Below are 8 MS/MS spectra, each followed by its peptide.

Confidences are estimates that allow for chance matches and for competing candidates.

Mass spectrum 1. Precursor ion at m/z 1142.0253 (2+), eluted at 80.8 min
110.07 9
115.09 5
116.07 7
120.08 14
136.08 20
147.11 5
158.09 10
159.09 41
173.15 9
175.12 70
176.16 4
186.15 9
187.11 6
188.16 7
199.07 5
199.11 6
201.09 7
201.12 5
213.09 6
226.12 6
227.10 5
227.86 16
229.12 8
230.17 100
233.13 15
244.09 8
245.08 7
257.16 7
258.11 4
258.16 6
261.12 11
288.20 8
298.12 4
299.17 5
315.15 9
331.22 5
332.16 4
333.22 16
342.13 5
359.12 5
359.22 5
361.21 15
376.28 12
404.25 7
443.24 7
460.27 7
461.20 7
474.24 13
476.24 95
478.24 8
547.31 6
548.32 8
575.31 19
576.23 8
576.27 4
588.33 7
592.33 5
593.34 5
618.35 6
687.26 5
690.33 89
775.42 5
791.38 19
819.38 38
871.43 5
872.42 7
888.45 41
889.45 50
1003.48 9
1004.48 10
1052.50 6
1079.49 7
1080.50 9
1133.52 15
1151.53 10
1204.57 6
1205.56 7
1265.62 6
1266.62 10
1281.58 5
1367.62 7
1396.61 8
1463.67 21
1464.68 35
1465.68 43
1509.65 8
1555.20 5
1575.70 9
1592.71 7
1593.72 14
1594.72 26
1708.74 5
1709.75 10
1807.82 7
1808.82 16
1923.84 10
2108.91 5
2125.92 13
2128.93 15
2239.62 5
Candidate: (tmt)-MDVDEPYAEDNWQWVR at M+1 - firm
Peak annotations:
175.12  y1
460.27  y3
588.33  y4
888.45  y6
1003.48  y7
1463.67  y11
1592.71  y12
361.21  b1
476.24  b2
575.31  b3
690.33  b4
819.38  b5
1079.49  b7
158.09  y1-NH3
257.16  y2-NH3
443.24  y3-NH3
871.43  y6-NH3
1575.70  y12-NH3
333.22  a1
547.31  a3
791.38  a5
332.16  int(PYA)
342.13  int(DEP)
359.12  int(EDN)
461.20  int(EPYA)
576.23  int(PYAED)
136.08  Imm-Y
159.09  Imm-W
230.17  tag ion
548.32  a3 M+1
872.42  y6-NH3 M+1
889.45  y6 M+1
1004.48  y7 M+1
1080.50  b7 M+1
1464.68  y11 M+1
1465.68  y11 M+2
1593.72  y12 M+1
1594.72  y12 M+2

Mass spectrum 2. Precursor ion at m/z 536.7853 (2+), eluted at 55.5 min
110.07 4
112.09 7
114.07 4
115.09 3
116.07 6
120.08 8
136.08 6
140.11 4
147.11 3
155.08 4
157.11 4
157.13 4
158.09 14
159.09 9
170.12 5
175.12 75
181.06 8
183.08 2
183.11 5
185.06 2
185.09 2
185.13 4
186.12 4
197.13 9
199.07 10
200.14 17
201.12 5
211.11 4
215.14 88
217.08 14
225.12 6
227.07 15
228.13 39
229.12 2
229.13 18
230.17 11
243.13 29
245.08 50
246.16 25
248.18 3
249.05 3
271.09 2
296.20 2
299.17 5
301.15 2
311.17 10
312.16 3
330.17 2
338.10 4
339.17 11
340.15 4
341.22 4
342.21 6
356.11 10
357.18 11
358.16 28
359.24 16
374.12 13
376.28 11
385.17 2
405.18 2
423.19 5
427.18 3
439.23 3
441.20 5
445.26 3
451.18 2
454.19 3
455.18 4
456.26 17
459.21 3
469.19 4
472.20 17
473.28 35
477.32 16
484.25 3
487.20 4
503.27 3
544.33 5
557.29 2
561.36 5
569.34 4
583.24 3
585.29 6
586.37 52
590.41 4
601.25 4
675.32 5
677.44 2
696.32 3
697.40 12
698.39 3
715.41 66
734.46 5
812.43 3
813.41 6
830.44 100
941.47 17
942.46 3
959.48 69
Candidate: IEDELNIAR - firm
Peak annotations:
175.12  y1
246.16  y2
359.24  y3
473.28  y4
586.37  y5
715.41  y6
830.44  y7
959.48  y8
243.13  b2
358.16  b3
487.20  b4
157.11  y1-H2O
158.09  y1-NH3
229.13  y2-NH3
342.21  y3-NH3
456.26  y4-NH3
569.34  y5-NH3
697.40  y6-H2O
698.39  y6-NH3
812.43  y7-H2O
813.41  y7-NH3
941.47  y8-H2O
942.46  y8-NH3
225.12  b2-H2O
340.15  b3-H2O
469.19  b4-H2O
696.32  b6-H2O
215.14  a2
330.17  a3
459.21  a4
157.13  int(IA-CO)
185.13  int(IA)
200.14  int(LN-CO)
217.08  int(ED-CO)
227.07  int(ED-H2O)
228.13  int(LN)
245.08  int(ED)
299.17  int(NIA)
339.17  int(ELN-H2O)
341.22  int(LNI)
356.11  int(EDE-H2O)
357.18  int(ELN)
374.12  int(EDE)
472.20  int(DELN)
112.09  Imm-R-NH3

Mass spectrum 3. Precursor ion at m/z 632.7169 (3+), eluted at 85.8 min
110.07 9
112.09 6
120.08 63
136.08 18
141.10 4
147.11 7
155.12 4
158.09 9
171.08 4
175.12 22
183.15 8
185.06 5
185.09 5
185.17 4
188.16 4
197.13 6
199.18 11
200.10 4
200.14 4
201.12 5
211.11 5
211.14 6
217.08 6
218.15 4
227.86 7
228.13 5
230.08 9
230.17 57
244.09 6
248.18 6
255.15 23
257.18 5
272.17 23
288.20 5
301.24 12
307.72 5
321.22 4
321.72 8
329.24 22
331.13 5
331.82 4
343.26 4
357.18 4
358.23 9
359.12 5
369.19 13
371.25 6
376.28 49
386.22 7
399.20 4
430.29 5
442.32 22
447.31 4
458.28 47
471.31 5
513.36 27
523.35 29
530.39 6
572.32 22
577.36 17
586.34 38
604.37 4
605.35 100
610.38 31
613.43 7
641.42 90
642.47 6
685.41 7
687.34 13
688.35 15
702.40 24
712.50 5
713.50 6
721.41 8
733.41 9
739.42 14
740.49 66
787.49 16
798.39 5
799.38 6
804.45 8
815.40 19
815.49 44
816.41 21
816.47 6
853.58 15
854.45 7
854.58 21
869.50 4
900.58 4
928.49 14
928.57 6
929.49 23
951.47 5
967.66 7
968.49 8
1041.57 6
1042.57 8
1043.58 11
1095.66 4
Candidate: (tmt)-VLAQVILLQDSVNPR at M+2 - firm
Peak annotations:
175.12  y1
272.17  y2
386.22  y3
572.32  y5
687.34  y6
815.40  y7
928.49  y8
1041.57  y9
329.24  b1
442.32  b2
513.36  b3
641.42  b4
740.49  b5
853.58  b6
158.09  y1-NH3
255.15  y2-NH3
369.19  y3-NH3
399.20  y7-H2O 2+
301.24  a1
613.43  a4
712.50  a5
331.13  int(QDS)
357.18  int(LQD)
112.09  Imm-R-NH3
230.17  tag ion
688.35  y6 M+1
713.50  a5 M+1
816.41  y7 M+1
854.58  b6 M+1
929.49  y8 M+1
1042.57  y9 M+1
1043.58  y9 M+2

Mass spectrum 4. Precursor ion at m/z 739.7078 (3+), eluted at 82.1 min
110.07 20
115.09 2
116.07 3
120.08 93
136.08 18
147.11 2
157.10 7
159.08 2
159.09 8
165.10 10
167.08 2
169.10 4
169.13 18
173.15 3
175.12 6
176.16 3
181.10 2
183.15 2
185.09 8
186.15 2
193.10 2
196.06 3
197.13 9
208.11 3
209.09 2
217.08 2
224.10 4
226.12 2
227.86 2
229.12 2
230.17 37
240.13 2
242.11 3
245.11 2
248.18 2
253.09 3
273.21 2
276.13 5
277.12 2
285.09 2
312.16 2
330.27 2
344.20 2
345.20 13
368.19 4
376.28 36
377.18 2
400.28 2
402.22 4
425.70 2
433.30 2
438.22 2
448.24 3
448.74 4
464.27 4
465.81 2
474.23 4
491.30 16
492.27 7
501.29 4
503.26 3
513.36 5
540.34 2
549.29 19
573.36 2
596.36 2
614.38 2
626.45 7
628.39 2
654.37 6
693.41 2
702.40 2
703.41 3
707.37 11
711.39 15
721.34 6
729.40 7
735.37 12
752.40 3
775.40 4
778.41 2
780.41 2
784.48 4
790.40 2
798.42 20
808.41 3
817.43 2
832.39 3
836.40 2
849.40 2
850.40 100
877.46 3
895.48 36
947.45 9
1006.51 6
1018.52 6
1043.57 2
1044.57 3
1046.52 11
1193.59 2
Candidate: (tmt)-DFGWDPVFQPSGYDK(tmt) at M+1 - firm
Peak annotations:
376.28  y1
491.30  y2
654.37  y3
711.39  y4
798.42  y5
895.48  y6
448.24  y6 2+
345.20  b1
492.27  b2
549.29  b3
735.37  b4
850.40  b5
947.45  b6
1046.52  b7
1193.59  b8
780.41  y5-H2O
877.46  y6-H2O
1006.51  y7-NH3
503.26  y7-H2O 2+
832.39  b5-H2O
464.27  a2
707.37  a4
1018.52  a7
157.10  int(PS-CO)
167.08  int(PS-H2O)
169.13  int(PV-CO)
185.09  int(PS)
197.13  int(PV)
224.10  int(PSG-H2O)
226.12  int(QP)
242.11  int(PSG)
276.13  int(FQ)
312.16  int(DPV)
344.20  int(PVF)
120.08  Imm-F
136.08  Imm-Y
159.09  Imm-W
230.17  tag ion
448.74  y6 2+ M+1

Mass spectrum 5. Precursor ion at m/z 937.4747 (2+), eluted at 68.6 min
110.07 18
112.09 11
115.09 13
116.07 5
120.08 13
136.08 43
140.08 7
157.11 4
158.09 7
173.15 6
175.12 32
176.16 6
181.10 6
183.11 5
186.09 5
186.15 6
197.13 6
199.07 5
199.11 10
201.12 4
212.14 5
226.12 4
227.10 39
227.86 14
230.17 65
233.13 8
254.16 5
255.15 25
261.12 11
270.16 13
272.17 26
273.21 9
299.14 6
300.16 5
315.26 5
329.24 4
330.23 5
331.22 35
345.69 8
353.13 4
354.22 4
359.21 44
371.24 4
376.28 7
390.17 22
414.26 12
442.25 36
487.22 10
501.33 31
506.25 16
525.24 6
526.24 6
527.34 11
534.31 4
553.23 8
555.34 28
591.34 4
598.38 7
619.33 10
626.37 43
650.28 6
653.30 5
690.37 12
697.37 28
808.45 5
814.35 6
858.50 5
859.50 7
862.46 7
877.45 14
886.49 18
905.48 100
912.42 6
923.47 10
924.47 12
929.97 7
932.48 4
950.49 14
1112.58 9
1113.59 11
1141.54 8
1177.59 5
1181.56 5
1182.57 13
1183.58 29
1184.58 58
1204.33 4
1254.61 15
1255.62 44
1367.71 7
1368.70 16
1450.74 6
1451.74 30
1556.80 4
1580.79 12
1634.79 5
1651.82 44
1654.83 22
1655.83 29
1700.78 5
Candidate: (tmt)-EM(ox)IAPYPEYYVPR at M+1 - firm
Peak annotations:
175.12  y1
272.17  y2
371.24  y3
534.31  y4
697.37  y5
923.47  y7
1183.58  y9
1254.61  y10
1367.71  y11
359.21  b1
506.25  b2
619.33  b3
690.37  b4
950.49  b6
157.11  y1-H2O
158.09  y1-NH3
254.16  y2-H2O
255.15  y2-NH3
354.22  y3-NH3
1450.74  y12-CH4SO
442.25  b2-CH4SO
555.34  b3-CH4SO
626.37  b4-CH4SO
886.49  b6-CH4SO
932.48  b6-H2O
1112.58  b8-CH4SO
331.22  a1
591.34  a3
390.17  int(YPE)
487.22  int(PYPE)
553.23  int(YPEY)
650.28  int(PYPEY)
112.09  Imm-R-NH3
136.08  Imm-Y
230.17  tag ion
924.47  y7 M+1
1113.59  b8-CH4SO M+1
1184.58  y9 M+1
1255.62  y10 M+1
1368.70  y11 M+1
1451.74  y12-CH4SO M+1

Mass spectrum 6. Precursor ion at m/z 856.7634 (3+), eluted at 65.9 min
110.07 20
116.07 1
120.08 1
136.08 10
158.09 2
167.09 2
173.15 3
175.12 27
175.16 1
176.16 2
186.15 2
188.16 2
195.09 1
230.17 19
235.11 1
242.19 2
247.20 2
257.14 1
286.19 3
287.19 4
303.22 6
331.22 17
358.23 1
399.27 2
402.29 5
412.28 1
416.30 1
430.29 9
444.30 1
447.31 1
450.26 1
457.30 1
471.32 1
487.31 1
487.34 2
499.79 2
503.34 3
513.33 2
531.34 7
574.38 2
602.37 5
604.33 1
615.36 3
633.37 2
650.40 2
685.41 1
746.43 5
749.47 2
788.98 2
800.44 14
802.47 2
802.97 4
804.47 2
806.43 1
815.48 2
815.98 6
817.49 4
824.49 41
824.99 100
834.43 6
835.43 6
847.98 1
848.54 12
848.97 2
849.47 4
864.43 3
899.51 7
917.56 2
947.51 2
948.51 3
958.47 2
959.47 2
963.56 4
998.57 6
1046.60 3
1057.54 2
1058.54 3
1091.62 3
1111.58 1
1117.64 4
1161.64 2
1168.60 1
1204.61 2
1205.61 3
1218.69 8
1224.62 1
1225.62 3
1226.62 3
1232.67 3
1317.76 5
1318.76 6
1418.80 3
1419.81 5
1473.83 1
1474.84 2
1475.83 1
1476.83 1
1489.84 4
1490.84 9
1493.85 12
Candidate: (tmt)-TLC(cam)TEIYGGHFVNNDNNLVR at M+3 - firm
Peak annotations:
175.12  y1
615.36  y5
958.47  y8
1057.54  y9
1204.61  y10
331.22  b1
444.30  b2
604.33  b3
834.43  b5
947.51  b6
1224.62  b9
158.09  y1-NH3
303.22  a1
806.43  a5
110.07  Imm-H
120.08  Imm-F
136.08  Imm-Y
230.17  tag ion
835.43  b5 M+1
948.51  b6 M+1
959.47  y8 M+1
1058.54  y9 M+1
1205.61  y10 M+1
1225.62  b9 M+1
1226.62  b9 M+2

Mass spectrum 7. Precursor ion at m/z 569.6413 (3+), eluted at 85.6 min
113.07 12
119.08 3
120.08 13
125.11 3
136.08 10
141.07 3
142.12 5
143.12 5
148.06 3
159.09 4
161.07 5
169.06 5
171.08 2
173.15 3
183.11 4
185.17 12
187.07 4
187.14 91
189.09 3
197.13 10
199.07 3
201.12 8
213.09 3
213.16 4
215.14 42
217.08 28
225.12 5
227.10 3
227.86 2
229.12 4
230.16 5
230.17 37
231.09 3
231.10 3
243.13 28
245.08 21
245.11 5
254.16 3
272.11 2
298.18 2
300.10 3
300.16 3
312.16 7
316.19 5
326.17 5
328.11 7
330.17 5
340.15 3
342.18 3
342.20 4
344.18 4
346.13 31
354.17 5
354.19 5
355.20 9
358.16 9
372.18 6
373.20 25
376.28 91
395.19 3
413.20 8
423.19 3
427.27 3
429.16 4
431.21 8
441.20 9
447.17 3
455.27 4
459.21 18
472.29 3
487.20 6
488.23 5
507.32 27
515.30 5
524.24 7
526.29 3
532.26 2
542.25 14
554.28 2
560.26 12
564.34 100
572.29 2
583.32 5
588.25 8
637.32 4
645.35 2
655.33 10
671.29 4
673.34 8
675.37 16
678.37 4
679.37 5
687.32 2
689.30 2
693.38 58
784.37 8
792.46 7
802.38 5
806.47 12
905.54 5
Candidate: TLTDELEVIEGMK(tmt) - firm
Peak annotations:
376.28  y1
507.32  y2
254.16  y2 2+
564.34  y3
693.38  y4
806.47  y5
905.54  y6
215.14  b2
316.19  b3
431.21  b4
560.26  b5
673.34  b6
802.38  b7
675.37  y4-H2O
197.13  b2-H2O
298.18  b3-H2O
413.20  b4-H2O
542.25  b5-H2O
655.33  b6-H2O
784.37  b7-H2O
187.14  a2
532.26  a5
645.35  a6
169.06  int(EG-H2O)
185.17  int(VI-CO)
187.07  int(EG)
189.09  int(TD-CO)
199.07  int(TD-H2O)
201.12  int(EV-CO)
213.16  int(VI)
217.08  int(TD)
225.12  int(EL-H2O)
229.12  int(EV)
243.13  int(EL)
245.08  int(DE)
300.16  int(IEG)
312.16  int(LTD-H2O)
328.11  int(TDE-H2O)
330.17  int(LTD)
340.15  int(DEL-H2O)
342.20  int(LEV)
346.13  int(TDE)
354.17  int(ELE-H2O)
358.16  int(DEL)
372.18  int(ELE)
459.21  int(LTDE)
487.20  int(DELE)
230.17  tag ion

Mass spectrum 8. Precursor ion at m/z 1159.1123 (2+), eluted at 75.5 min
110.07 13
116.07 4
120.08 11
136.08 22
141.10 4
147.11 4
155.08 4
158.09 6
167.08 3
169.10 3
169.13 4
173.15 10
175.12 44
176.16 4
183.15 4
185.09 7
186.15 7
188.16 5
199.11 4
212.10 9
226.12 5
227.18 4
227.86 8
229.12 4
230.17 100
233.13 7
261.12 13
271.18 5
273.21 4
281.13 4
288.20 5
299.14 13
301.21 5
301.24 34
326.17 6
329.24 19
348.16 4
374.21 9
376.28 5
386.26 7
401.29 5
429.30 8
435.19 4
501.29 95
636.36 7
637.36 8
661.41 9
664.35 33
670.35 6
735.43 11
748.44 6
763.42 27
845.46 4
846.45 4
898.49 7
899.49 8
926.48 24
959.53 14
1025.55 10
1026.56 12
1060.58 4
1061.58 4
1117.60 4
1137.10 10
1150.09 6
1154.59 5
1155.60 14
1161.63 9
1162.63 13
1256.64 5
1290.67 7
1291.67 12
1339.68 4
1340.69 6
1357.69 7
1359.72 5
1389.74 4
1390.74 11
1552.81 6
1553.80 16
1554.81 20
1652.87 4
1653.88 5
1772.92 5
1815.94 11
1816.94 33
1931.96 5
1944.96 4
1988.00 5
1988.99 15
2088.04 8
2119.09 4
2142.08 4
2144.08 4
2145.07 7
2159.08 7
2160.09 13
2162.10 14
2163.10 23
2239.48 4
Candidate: (tmt)-VGDYVYVETTPNSPYLIR at M+2 - firm
Peak annotations:
175.12  y1
288.20  y2
401.29  y3
661.41  y5
748.44  y6
959.53  y8
1060.58  y9
1161.63  y10
1290.67  y11
1389.74  y12
1552.81  y13
329.24  b1
386.26  b2
501.29  b3
664.35  b4
763.42  b5
926.48  b6
1025.55  b7
1154.59  b8
158.09  y1-NH3
271.18  y2-NH3
845.46  y7-NH3
301.24  a1
636.36  a4
735.43  a5
898.49  a6
281.13  int(PNS-H2O)
299.14  int(PNS)
348.16  int(SPY)
374.21  int(PYL)
435.19  int(GDYV)
136.08  Imm-Y
230.17  tag ion
637.36  a4 M+1
846.45  y7-NH3 M+1
899.49  a6 M+1
1026.56  b7 M+1
1061.58  y9 M+1
1155.60  b8 M+1
1162.63  y10 M+1
1291.67  y11 M+1
1390.74  y12 M+1
1553.80  y13 M+1
1554.81  y13 M+2

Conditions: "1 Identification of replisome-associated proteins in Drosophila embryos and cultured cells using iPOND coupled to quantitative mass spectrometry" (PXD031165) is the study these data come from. Sample organism: Drosophila melanogaster. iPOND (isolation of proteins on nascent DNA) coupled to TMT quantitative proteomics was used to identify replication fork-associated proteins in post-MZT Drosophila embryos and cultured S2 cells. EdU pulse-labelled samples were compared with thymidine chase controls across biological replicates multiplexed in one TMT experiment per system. Experimental condition: extract: iPOND streptavidin pull-down of EdU-labelled nascent chromatin; multiplexed conditions: EdU pulse and thymidine chase replicates. Protease: trypsin. The peptide ions were fragmented by HCD.